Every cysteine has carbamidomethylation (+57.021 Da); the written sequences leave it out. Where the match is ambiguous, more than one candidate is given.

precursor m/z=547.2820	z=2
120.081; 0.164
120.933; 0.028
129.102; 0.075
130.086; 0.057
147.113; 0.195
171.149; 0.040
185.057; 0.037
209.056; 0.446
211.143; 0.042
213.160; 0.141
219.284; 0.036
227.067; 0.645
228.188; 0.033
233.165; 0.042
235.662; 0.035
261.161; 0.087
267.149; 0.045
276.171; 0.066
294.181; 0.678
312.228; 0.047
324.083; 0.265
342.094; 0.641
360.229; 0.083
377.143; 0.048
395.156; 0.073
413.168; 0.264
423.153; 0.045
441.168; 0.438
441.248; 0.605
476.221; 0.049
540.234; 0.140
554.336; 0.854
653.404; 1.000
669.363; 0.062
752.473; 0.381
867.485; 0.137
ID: EN(-17.03)DVVLFFK (confidence 75%)
Neutral mass: 1092.549 Da
Peaks accounted for:
- 147.113: y1
- 294.181: y2
- 441.248: y3
- 554.336: y4
- 653.404: y5
- 752.473: y6
- 867.485: y7
- 227.067: b2
- 342.094: b3
- 441.168: b4
- 540.234: b5
- 129.102: y1-H2O
- 130.086: y1-NH3
- 276.171: y2-H2O
- 209.056: b2-H2O
- 324.083: b3-H2O
- 423.153: b4-H2O
- 413.168: a4
- 213.160: VL internal
- 233.165: LF-CO internal
- 261.161: LF internal
- 312.228: VVL internal
- 360.229: VLF internal
- 120.081: immonium F

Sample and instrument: The study covers Spodoptera frugiperda and Trichoplusia ni. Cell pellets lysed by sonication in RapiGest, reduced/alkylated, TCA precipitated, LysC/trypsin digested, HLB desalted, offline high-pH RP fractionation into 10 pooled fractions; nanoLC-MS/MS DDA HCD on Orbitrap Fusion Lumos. Sample details: strain: High Five; material: cells; extract: tryptic peptides, high pH reversed-phase prefractionated; method: MaxQuant Andromeda peak list, HCD FTMS. Proteolysis: trypsin. Note that fragments of known charge are reported as if singly charged.